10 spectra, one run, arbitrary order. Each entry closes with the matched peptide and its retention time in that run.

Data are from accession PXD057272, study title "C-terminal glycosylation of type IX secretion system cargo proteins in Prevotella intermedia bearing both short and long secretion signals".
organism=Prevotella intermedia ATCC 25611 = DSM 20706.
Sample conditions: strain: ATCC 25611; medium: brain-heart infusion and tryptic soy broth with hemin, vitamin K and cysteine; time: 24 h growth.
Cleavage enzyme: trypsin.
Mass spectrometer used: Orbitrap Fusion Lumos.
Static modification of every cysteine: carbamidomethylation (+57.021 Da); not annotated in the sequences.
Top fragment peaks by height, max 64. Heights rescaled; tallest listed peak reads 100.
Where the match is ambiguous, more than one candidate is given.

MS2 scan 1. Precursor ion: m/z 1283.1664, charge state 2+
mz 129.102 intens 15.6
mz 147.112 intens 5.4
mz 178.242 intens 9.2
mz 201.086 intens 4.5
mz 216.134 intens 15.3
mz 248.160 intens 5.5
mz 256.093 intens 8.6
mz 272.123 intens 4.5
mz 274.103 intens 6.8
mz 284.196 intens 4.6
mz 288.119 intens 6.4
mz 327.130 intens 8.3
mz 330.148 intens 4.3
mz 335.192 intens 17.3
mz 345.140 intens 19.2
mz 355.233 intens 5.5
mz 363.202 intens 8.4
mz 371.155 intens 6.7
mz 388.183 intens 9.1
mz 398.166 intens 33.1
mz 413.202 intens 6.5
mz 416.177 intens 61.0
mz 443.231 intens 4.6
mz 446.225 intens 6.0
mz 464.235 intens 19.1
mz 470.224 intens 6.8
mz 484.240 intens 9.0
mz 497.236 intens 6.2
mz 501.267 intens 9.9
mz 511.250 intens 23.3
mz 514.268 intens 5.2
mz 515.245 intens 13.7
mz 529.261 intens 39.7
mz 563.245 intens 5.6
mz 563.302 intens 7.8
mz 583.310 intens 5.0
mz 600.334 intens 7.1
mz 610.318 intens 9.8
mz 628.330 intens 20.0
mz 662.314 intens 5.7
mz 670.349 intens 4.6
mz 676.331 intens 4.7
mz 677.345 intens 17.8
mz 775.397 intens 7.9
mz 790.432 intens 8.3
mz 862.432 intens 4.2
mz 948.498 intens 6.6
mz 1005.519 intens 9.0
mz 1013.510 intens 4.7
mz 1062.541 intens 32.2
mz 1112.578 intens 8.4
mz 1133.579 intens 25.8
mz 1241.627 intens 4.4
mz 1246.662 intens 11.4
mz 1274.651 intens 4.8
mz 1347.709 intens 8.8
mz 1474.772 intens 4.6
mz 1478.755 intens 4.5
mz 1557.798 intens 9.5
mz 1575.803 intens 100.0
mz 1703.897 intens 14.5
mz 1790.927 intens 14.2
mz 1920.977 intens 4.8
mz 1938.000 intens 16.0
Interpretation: GSEAAIVFSKPMAITGGGTLNVESTK
Confidence: 99%
Peak identities: 129.102 -> y1-H2O | 147.112 -> y1 | 201.086 -> internal-EA | 216.134 -> internal-SK | 248.160 -> y2 | 256.093 -> b3-H2O | 272.123 -> internal-EAA | 274.103 -> b3 | 284.196 -> internal-AIV | 288.119 -> internal-SEA | 327.130 -> b4-H2O | 335.192 -> y3 | 345.140 -> b4 | 355.233 -> internal-AAIV | 363.202 -> internal-FSK | 388.183 -> a5 | 398.166 -> b5-H2O | 416.177 -> b5 | 446.225 -> y4-H2O | 464.235 -> y4 | 501.267 -> a6 | 511.250 -> b6-H2O | 514.268 -> internal-PMAIT | 529.261 -> b6 | 563.302 -> y5 | 600.334 -> a7 | 610.318 -> b7-H2O | 628.330 -> b7 | 677.345 -> y6 | 775.397 -> b8 | 790.432 -> y7 | 862.432 -> b9 | 948.498 -> y9 | 1005.519 -> y10 | 1062.541 -> y11 | 1274.651 -> precursor-NH3++ | 1347.709 -> y14 | 1478.755 -> y15 | 1557.798 -> y16-H2O | 1575.803 -> y16 | 1703.897 -> y17 | 1790.927 -> y18 | 1920.977 -> y19-NH3 | 1938.000 -> y19
RT (min): 42.8

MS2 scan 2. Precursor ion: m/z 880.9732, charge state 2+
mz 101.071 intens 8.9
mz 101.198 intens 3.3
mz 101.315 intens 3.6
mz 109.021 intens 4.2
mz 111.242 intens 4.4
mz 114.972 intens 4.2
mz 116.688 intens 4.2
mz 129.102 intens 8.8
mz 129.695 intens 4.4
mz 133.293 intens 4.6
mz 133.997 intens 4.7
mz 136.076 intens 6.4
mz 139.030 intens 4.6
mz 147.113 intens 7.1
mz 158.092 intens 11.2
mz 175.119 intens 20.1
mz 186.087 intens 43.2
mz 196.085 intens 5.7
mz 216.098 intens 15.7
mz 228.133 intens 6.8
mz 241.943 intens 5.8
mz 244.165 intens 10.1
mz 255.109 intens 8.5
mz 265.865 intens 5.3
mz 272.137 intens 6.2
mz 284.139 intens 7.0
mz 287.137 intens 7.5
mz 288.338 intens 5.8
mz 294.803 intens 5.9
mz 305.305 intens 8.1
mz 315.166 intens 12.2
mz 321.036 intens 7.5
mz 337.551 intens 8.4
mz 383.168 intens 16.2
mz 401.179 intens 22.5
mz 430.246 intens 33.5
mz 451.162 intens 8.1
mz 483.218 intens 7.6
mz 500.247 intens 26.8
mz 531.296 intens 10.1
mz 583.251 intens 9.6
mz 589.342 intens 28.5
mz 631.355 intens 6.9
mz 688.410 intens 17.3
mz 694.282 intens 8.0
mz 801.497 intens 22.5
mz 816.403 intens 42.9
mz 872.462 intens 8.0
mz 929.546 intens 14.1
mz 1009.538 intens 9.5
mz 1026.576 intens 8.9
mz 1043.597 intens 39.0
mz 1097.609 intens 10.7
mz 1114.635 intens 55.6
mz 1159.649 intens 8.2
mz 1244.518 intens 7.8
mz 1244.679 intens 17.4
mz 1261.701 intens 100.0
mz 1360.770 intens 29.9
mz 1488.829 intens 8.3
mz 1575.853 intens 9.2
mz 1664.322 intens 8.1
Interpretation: NASQVFANQLVTNAKR
Confidence: 99%
Peak identities: 101.071 -> imm Q | 158.092 -> a2 | 175.119 -> y1 | 186.087 -> b2 | 216.098 -> internal-SQ | 228.133 -> internal-QV | 255.109 -> b3-H2O | 287.137 -> internal-ASQ | 315.166 -> internal-SQV | 383.168 -> b4-H2O | 401.179 -> b4 | 483.218 -> b5-NH3 | 500.247 -> b5 | 589.342 -> y5 | 631.355 -> y11++ | 688.410 -> y6 | 801.497 -> y7 | 872.462 -> precursor-NH3++ | 929.546 -> y8 | 1026.576 -> y9-NH3 | 1043.597 -> y9 | 1097.609 -> y10-NH3 | 1114.635 -> y10 | 1244.679 -> y11-NH3 | 1261.701 -> y11 | 1360.770 -> y12 | 1488.829 -> y13 | 1575.853 -> y14
RT (min): 31.5

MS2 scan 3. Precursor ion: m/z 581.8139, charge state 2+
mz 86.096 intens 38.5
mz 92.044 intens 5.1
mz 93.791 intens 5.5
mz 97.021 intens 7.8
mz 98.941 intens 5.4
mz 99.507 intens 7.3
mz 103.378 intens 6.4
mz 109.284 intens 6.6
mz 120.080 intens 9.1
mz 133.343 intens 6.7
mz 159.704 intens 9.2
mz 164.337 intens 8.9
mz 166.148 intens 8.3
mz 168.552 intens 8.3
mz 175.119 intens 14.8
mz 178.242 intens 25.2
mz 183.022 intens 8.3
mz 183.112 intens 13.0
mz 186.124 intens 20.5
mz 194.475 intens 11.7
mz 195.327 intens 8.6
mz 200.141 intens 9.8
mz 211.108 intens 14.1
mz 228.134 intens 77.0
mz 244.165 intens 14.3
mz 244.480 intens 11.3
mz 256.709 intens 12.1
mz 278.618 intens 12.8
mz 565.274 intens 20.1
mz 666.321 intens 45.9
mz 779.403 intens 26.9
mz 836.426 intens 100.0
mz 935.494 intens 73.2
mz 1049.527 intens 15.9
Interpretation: INVGLTFNER
Confidence: 99%
Peak identities: 86.096 -> imm L/I | 120.080 -> imm F | 175.119 -> y1 | 200.141 -> a2 | 211.108 -> b2-NH3 | 228.134 -> b2 | 565.274 -> y4 | 666.321 -> y5 | 779.403 -> y6 | 836.426 -> y7 | 935.494 -> y8 | 1049.527 -> y9
RT (min): 37.9

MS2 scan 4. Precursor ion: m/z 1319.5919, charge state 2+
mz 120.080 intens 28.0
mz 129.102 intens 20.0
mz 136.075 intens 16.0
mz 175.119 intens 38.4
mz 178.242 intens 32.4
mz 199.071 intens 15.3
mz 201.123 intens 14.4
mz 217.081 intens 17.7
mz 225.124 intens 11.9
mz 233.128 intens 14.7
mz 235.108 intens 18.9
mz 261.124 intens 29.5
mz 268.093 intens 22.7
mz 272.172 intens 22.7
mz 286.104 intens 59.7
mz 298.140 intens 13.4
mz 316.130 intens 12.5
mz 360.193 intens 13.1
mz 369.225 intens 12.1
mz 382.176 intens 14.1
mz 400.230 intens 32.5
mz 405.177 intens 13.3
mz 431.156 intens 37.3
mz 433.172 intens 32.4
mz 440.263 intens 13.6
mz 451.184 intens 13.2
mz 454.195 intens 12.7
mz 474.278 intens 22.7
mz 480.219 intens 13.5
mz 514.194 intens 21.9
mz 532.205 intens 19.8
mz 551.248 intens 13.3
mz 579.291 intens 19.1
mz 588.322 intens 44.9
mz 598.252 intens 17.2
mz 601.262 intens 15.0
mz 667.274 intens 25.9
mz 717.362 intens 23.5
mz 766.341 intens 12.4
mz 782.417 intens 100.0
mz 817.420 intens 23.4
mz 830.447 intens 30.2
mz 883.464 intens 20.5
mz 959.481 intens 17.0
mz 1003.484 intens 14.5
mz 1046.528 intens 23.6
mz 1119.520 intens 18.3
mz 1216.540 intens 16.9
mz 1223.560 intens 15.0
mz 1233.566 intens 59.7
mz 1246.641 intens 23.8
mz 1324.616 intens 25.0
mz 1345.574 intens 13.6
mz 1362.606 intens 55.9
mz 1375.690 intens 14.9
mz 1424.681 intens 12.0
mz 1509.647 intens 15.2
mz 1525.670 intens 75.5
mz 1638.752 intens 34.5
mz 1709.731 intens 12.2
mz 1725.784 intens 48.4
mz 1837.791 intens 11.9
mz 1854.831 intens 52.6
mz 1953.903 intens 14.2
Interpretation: DTSFFSVESLYENCELENGNKR
Confidence: 99%
Peak identities: 120.080 -> imm F | 136.075 -> imm Y | 175.119 -> y1 | 199.071 -> b2-H2O | 201.123 -> internal-SL | 217.081 -> b2 | 235.108 -> internal-SF | 286.104 -> b3-H2O | 382.176 -> internal-SFF | 400.230 -> y3-NH3 | 433.172 -> b4-H2O | 451.184 -> b4 | 474.278 -> y4 | 532.205 -> internal-CELE | 588.322 -> y5 | 598.252 -> b5 | 667.274 -> b6-H2O | 717.362 -> y6 | 766.341 -> b7-H2O | 830.447 -> y7 | 959.481 -> y8 | 1119.520 -> y9 | 1216.540 -> y10-NH3 | 1233.566 -> y10 | 1345.574 -> y11-NH3 | 1362.606 -> y11 | 1525.670 -> y12 | 1638.752 -> y13 | 1725.784 -> y14 | 1837.791 -> y15-NH3 | 1854.831 -> y15 | 1953.903 -> y16
RT (min): 47.5

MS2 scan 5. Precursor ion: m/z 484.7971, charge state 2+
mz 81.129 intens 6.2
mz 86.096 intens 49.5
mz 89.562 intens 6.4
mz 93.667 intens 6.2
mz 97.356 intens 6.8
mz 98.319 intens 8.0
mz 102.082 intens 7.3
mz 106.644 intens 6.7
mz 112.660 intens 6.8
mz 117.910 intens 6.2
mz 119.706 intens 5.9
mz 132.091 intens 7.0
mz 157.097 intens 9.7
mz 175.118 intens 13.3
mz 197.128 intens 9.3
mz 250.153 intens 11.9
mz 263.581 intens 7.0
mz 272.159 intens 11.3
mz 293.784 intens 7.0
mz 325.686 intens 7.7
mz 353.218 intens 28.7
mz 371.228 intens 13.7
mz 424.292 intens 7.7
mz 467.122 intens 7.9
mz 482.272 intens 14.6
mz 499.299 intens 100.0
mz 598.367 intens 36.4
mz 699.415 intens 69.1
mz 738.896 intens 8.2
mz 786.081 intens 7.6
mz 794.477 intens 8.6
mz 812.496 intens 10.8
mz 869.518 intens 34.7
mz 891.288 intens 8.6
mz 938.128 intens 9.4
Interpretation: VGLTVPLNR
Confidence: 99%
Peak identities: 86.096 -> imm L/I | 157.097 -> b2 | 175.118 -> y1 | 197.128 -> internal-VP | 250.153 -> y4++ | 272.159 -> internal-GLT | 353.218 -> b4-H2O | 371.228 -> b4 | 482.272 -> y4-NH3 | 499.299 -> y4 | 598.367 -> y5 | 699.415 -> y6 | 794.477 -> b8 | 812.496 -> y7 | 869.518 -> y8
RT (min): 34.6

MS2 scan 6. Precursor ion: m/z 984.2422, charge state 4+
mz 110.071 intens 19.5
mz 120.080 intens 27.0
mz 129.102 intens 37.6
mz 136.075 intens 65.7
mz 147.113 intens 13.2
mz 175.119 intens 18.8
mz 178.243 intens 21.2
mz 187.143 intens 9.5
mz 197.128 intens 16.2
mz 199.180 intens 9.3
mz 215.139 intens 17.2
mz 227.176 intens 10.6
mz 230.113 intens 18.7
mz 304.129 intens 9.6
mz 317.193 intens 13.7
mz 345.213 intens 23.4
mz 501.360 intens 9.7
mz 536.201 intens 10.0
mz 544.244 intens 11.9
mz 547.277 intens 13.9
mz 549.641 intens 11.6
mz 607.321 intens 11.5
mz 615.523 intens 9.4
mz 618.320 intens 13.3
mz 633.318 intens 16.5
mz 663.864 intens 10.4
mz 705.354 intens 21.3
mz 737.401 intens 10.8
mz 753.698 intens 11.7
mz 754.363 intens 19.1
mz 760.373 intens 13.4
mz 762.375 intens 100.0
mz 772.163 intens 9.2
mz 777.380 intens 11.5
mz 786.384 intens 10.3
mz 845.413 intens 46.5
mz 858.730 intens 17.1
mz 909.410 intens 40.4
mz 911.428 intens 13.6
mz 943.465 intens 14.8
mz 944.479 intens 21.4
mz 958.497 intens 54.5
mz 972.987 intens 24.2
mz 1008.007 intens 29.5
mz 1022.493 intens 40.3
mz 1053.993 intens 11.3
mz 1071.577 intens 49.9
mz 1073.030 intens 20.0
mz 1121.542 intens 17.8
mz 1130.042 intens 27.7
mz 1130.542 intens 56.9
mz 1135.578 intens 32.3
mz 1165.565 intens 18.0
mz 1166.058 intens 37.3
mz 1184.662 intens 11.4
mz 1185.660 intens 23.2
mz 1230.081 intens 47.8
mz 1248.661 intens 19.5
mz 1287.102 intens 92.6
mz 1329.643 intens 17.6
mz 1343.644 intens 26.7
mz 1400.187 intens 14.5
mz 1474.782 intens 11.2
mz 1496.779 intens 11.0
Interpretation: IKDITGREYHLFSYYGAEDAENIIILM[Oxidation]GSATEAAR
Confidence: 98%
Peak identities: 110.071 -> imm H | 120.080 -> imm F | 136.075 -> imm Y | 175.119 -> y1 | 187.143 -> internal-IT-CO | 197.128 -> internal-IT-H2O | 199.180 -> internal-II-CO | 215.139 -> internal-IT | 227.176 -> internal-II | 317.193 -> y3 | 607.321 -> b10++ | 618.320 -> y6 | 663.864 -> b11++ | 705.354 -> y7 | 737.401 -> b12++ | 753.698 -> b19+++ | 762.375 -> y8 | 777.380 -> b20+++ | 845.413 -> y9-CH4SO | 909.410 -> y9 | 958.497 -> y10-CH4SO | 1008.007 -> b17++ | 1022.493 -> y10 | 1071.577 -> y11-CH4SO | 1130.042 -> b19++ | 1130.542 -> b19++ iso1 | 1135.578 -> y11 | 1165.565 -> b20++ | 1166.058 -> b20++ iso1 | 1184.662 -> y12-CH4SO | 1230.081 -> b21++ | 1248.661 -> y12 | 1287.102 -> b22++ | 1343.644 -> b23++ | 1400.187 -> b24++
RT (min): 47.8

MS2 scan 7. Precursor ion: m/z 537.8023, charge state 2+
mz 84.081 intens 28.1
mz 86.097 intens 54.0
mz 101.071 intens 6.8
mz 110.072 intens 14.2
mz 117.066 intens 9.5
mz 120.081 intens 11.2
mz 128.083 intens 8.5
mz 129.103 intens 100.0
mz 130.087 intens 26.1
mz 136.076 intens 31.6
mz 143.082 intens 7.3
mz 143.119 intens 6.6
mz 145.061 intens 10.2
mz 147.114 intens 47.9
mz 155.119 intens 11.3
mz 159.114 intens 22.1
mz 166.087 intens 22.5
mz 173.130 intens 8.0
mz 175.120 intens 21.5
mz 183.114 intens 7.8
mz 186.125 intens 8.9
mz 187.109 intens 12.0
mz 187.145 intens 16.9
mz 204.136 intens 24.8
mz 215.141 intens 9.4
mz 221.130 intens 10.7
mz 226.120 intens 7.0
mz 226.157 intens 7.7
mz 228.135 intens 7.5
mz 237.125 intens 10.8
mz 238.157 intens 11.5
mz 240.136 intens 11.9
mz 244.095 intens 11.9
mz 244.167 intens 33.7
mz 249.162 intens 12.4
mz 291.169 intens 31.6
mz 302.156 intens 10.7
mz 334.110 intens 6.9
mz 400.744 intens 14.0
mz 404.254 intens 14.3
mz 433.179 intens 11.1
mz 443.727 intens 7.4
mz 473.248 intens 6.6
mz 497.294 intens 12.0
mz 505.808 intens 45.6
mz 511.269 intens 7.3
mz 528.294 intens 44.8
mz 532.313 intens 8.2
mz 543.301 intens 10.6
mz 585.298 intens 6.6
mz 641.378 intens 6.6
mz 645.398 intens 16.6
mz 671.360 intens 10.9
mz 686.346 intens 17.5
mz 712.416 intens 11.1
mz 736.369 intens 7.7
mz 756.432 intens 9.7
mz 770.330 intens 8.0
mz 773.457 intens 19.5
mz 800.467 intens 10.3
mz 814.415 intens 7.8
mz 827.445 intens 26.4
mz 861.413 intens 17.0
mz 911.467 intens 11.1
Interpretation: [Acetyl]-MKQIQISGK
Confidence: 99%
Peak identities: 84.081 -> imm K-NH3 | 86.097 -> imm L/I | 101.071 -> imm Q | 129.103 -> y1-H2O | 130.087 -> y1-NH3 | 147.114 -> y1 | 186.125 -> y2-H2O | 187.109 -> y2-NH3 | 204.136 -> y2 | 291.169 -> y3 | 302.156 -> b2 | 404.254 -> y4 | 532.313 -> y5 | 543.301 -> b4 | 645.398 -> y6 | 671.360 -> b5 | 756.432 -> y7-NH3 | 773.457 -> y7 | 911.467 -> b8-NH3
Another precursor seems to contribute: VM[Oxidation]DAIPQQR [z=2] - 175.120 -> y1 | 433.179 -> b4 | 528.294 -> y4 | 641.378 -> y5 | 712.416 -> y6 | 827.445 -> y7
RT (min): 23.1

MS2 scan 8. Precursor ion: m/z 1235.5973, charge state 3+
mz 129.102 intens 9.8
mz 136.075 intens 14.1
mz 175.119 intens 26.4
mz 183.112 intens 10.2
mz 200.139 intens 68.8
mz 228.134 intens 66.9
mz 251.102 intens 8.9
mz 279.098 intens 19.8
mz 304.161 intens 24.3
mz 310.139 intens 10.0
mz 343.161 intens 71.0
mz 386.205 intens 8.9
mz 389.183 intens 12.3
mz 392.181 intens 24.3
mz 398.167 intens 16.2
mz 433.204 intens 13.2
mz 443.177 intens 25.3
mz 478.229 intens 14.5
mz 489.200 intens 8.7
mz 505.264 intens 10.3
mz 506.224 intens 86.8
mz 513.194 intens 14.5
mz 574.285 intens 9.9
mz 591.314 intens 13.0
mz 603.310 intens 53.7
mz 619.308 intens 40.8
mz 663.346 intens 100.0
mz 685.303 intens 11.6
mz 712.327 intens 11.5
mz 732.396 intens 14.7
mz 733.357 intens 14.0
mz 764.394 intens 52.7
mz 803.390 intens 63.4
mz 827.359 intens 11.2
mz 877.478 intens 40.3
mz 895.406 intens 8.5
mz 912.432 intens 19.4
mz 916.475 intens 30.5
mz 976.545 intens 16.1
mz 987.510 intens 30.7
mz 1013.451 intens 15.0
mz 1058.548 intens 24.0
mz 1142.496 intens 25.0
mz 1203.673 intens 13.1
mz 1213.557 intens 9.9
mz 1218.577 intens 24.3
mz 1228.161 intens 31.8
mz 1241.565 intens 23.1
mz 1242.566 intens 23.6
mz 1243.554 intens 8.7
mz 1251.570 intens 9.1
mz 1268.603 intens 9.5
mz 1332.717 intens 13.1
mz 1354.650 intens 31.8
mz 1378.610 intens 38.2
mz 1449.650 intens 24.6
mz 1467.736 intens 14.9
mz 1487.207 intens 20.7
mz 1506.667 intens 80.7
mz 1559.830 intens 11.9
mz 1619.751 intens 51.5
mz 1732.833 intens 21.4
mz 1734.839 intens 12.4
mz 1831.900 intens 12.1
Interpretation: NIDYIIPANDDAKDSVEVILGACCAAIAEGLEER
Confidence: 99%
Peak identities: 136.075 -> imm Y | 175.119 -> y1 | 200.139 -> a2 | 228.134 -> b2 | 251.102 -> internal-DY-CO | 279.098 -> internal-DY | 304.161 -> y2 | 343.161 -> b3 | 392.181 -> internal-IDY | 398.167 -> internal-PAND | 433.204 -> y3 | 478.229 -> a4 | 489.200 -> b4-NH3 | 505.264 -> internal-IDYI | 506.224 -> b4 | 513.194 -> internal-PANDD | 591.314 -> a5 | 603.310 -> y5 | 619.308 -> b5 | 732.396 -> b6 | 803.390 -> y7 | 916.475 -> y8 | 987.510 -> y9 | 1058.548 -> y10 | 1218.577 -> y11 | 1378.610 -> y12 | 1449.650 -> y13 | 1487.207 -> b28++ | 1506.667 -> y14 | 1619.751 -> y15 | 1732.833 -> y16 | 1831.900 -> y17
Another precursor seems to contribute: NIPTEDLENLENLVLTPYQQK [z=2] - 663.346 -> y5 | 764.394 -> y6 | 877.478 -> y7 | 912.432 -> b8 | 976.545 -> y8 | 1203.673 -> y10 | 1268.603 -> b11 | 1332.717 -> y11
RT (min): 58.0

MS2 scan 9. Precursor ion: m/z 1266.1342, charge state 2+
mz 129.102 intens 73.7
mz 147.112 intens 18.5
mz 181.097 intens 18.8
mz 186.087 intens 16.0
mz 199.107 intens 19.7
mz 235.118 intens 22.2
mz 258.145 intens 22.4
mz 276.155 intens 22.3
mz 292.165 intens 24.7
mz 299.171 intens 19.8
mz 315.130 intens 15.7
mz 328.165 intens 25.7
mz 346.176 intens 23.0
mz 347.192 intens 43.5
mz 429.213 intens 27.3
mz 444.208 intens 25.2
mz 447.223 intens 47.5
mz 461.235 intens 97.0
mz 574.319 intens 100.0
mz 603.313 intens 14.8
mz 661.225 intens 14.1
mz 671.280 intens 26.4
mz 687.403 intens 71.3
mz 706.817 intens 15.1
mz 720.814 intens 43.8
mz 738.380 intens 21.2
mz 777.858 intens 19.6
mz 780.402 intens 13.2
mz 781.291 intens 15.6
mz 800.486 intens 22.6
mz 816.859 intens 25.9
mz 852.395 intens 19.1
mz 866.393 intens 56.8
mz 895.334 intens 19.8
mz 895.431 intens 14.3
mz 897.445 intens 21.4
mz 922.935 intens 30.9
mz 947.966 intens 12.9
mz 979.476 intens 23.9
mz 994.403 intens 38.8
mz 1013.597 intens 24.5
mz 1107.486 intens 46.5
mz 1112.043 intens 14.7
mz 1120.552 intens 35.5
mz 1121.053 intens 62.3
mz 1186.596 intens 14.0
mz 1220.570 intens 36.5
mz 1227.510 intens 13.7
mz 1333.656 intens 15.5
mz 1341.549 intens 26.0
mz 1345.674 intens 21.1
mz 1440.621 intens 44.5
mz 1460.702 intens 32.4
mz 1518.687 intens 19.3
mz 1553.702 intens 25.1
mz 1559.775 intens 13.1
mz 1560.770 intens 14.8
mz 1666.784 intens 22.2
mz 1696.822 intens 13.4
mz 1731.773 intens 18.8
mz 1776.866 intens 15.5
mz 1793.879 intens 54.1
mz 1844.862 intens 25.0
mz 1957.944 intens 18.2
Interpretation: YKPTFTPHVDCGDNVIIINAEK
Confidence: 99%
Peak identities: 129.102 -> y1-H2O | 147.112 -> y1 | 181.097 -> internal-PT-H2O | 186.087 -> internal-NA | 199.107 -> internal-PT | 235.118 -> internal-PH | 258.145 -> y2-H2O | 276.155 -> y2 | 292.165 -> b2 | 299.171 -> internal-INA | 315.130 -> internal-NAE | 328.165 -> internal-PTF-H2O | 346.176 -> internal-PTF | 347.192 -> y3 | 444.208 -> y4-NH3 | 447.223 -> internal-PTFT | 461.235 -> y4 | 574.319 -> y5 | 687.403 -> y6 | 738.380 -> b6 | 800.486 -> y7 | 816.859 -> b14++ | 866.393 -> b15++ | 897.445 -> y16++ | 922.935 -> b16++ | 947.966 -> y17++ | 979.476 -> b17++ | 1013.597 -> y9 | 1112.043 -> y20-NH3++ | 1120.552 -> y20++ | 1121.053 -> y20++ iso1 | 1186.596 -> b10 | 1345.674 -> y12 | 1460.702 -> y13 | 1559.775 -> y14 | 1560.770 -> y14 iso1 | 1696.822 -> y15 | 1731.773 -> b15 | 1776.866 -> y16-NH3 | 1793.879 -> y16 | 1844.862 -> b16 | 1957.944 -> b17
RT (min): 37.0

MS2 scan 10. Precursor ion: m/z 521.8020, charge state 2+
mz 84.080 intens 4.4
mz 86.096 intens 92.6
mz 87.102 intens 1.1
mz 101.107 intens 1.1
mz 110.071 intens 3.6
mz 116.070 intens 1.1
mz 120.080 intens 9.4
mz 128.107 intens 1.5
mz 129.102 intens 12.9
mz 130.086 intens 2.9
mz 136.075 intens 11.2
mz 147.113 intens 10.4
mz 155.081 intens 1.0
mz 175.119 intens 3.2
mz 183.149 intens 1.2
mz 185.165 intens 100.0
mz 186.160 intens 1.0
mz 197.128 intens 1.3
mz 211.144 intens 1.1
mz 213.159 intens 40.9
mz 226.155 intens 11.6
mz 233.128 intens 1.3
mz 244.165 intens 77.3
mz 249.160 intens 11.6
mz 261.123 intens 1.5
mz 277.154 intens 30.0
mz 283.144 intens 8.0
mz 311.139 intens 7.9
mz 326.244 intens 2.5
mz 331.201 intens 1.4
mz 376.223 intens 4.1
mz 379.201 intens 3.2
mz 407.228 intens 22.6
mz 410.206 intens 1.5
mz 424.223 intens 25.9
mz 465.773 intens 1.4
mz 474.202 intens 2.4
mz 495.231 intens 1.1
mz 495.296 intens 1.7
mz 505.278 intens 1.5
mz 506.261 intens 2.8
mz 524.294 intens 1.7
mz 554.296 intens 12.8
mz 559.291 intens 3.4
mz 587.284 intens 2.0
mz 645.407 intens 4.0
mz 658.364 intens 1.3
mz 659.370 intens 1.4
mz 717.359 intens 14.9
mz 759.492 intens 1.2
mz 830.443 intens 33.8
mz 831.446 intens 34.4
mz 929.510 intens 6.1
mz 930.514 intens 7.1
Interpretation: IVLYFYPK
Confidence: 99%
Peak identities: 84.080 -> imm K-NH3 | 86.096 -> imm L/I | 101.107 -> imm K | 120.080 -> imm F | 129.102 -> y1-H2O | 130.086 -> y1-NH3 | 136.075 -> imm Y | 147.113 -> y1 | 185.165 -> a2 | 213.159 -> b2 | 226.155 -> y2-H2O | 233.128 -> internal-YP-CO | 244.165 -> y2 | 249.160 -> internal-LY-CO | 261.123 -> internal-YP | 277.154 -> internal-LY | 283.144 -> internal-YF-CO | 311.139 -> internal-YF | 326.244 -> b3 | 376.223 -> internal-VLY | 407.228 -> y3 | 424.223 -> internal-LYF | 474.202 -> internal-YFY | 554.296 -> y4 | 587.284 -> internal-LYFY | 717.359 -> y5 | 830.443 -> y6 | 831.446 -> y6 iso1 | 929.510 -> y7 | 930.514 -> y7 iso1
RT (min): 43.3